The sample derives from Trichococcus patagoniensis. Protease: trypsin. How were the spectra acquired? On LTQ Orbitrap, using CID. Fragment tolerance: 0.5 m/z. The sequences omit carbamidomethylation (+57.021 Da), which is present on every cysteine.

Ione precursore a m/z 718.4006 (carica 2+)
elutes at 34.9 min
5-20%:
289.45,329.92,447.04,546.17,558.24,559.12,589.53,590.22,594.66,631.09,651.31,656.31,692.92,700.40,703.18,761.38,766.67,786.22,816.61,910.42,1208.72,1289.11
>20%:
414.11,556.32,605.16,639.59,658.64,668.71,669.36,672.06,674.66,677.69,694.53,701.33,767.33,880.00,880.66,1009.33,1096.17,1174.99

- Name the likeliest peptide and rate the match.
  IIISELPYM(+15.99)VNK (firm)

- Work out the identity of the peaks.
  y9+ (1096.17), y6+ (767.33), y7+ (880.66), b5+ (556.32), y8+ (1009.33), b6+ (669.36), b7+ (766.67), b6-H2O+ (651.31)